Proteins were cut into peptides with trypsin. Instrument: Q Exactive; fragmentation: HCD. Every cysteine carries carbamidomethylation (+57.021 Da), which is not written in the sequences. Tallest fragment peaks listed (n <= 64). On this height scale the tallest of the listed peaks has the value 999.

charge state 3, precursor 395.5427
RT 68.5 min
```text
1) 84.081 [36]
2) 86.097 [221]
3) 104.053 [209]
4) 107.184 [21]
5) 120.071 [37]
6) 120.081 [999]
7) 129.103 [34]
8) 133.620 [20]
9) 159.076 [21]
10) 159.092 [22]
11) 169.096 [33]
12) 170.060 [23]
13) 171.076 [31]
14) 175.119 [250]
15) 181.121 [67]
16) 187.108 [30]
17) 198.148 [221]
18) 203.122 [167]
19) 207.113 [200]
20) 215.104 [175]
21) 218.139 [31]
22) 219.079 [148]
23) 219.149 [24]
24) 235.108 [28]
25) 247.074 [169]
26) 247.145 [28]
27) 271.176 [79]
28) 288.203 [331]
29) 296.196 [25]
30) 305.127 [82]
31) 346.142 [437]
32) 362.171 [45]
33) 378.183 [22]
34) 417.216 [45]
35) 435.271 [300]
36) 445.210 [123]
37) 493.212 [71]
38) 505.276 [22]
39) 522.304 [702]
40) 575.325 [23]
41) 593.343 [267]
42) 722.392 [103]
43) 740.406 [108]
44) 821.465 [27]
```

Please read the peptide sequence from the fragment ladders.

The precursor, m/z 395.5427 with charge state 3+, has neutral mass 1183.606 Da.

Start at 19.018 (water plus a proton) and follow the y series from the C-terminus:
y1 175.119: +156.101 = R
y2 288.203: +113.084 = L/I
y3 435.271: +147.068 = F
y4 522.304: +87.033 = S
y5 593.343: +71.039 = A
y6 740.406: +147.063 = F
MH+ exceeds the last y ion by 444.21, corresponding to residues left unassigned

b series | from N-terminus | start H+ (1.007):
b2 215.104: +214.097 = tentatively D + V, order unknown
b3 346.142: +131.038 = M
b4 445.210: +99.068 = V

So far the sequence reads [214.097]MVFASFLR, with masses in place of the unread parts. Any L could be I.

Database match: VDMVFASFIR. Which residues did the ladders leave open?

Gap 214.097 -> VD (214.095)
Peptide mass: 1183.606 Da (calculated).

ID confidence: almost certain
Peak assignments: 86.10 -> imm(L/I) | 104.05 -> imm(M) | 120.08 -> imm(F) | 159.08 -> int(AS) | 175.12 -> y1 | 187.11 -> a2 | 207.11 -> int(SF-CO) | 215.10 -> b2 | 218.14 -> y3 2+ | 219.08 -> int(DM-CO) | 219.15 -> int(VF-CO) | 235.11 -> int(SF) | 247.07 -> int(DM) | 247.15 -> int(VF) | 271.18 -> y2-NH3 | 288.20 -> y2 | 346.14 -> b3 | 378.18 -> int(MVF) | 417.22 -> a4 | 435.27 -> y3 | 445.21 -> b4 | 493.21 -> int(DMVF) | 505.28 -> y4-NH3 | 522.30 -> y4 | 575.33 -> y5-H2O | 593.34 -> y5 | 722.39 -> y6-H2O | 740.41 -> y6 | 821.47 -> y7-H2O